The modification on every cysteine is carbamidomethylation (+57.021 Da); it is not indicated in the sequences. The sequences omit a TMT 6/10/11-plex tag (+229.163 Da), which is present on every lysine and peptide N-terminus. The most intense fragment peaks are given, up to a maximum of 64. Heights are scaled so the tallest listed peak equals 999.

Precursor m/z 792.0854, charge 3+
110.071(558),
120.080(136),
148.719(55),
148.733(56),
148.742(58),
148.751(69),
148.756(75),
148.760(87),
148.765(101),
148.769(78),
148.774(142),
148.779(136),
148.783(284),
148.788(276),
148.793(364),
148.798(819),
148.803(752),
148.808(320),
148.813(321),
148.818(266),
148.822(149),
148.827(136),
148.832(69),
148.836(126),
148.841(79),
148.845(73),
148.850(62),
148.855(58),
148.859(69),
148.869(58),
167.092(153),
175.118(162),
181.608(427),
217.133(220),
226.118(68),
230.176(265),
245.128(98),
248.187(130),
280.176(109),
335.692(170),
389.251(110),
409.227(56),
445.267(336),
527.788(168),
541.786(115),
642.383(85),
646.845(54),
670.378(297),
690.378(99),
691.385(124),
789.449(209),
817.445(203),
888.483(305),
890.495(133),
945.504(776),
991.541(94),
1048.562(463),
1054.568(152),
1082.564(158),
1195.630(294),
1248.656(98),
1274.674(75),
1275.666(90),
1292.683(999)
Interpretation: TNPQFAGHPFGTTVTAETLR (confident, 99%)
Modifications: only the fixed ones; Chemical formula: C103[13C]4H165N28[15N]O32; Monoisotopic mass: 2373.2280 Da; Precursor error: +2.7 ppm; Share of listed intensity explained: 47%; Protein match: Sulfur acceptor protein CsdE (csdE, P0AGF3); Protein positions: 2-21; Neutral mass: 2373.234 Da; Order not fixed by the main ion series: T1-N2, P3-Q4, T15-E17, T18-L19
Peak annotations:
110.071(558) immonium H,
120.080(136) immonium F,
148.719(55) none,
148.733(56) none,
148.742(58) none,
148.751(69) none,
148.756(75) none,
148.760(87) none,
148.765(101) none,
148.769(78) none,
148.774(142) none,
148.779(136) none,
148.783(284) none,
148.788(276) none,
148.793(364) none,
148.798(819) none,
148.803(752) none,
148.808(320) none,
148.813(321) none,
148.818(266) none,
148.822(149) none,
148.827(136) none,
148.832(69) none,
148.836(126) none,
148.841(79) none,
148.845(73) none,
148.850(62) none,
148.855(58) none,
148.859(69) none,
148.869(58) none,
167.092(153) none,
175.118(162) y1,
181.608(427) none,
217.133(220) int(PF-CO),
226.118(68) int(PQ),
230.176(265) none,
245.128(98) int(PF),
248.187(130) none,
280.176(109) none,
335.692(170) none,
389.251(110) y3,
409.227(56) none,
445.267(336) b2,
527.788(168) none,
541.786(115) b8++,
642.383(85) none,
646.845(54) y12++,
670.378(297) b4,
690.378(99) y6,
691.385(124) none,
789.449(209) y7,
817.445(203) b5,
888.483(305) b6,
890.495(133) y8,
945.504(776) b7,
991.541(94) y9,
1048.562(463) y10,
1054.568(152) a8,
1082.564(158) b8,
1195.630(294) y11,
1248.656(98) none,
1274.674(75) y12-H2O,
1275.666(90) y12-NH3,
1292.683(999) y12

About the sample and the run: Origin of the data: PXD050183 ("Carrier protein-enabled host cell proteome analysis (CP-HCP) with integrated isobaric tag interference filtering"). The sample originates from Escherichia coli. Sample details: strain: DH5-alpha; material: cell lysate digest; medium: LB broth. Digestion of the proteins employed trypsin. Data were collected with HCD fragmentation on Orbitrap Fusion.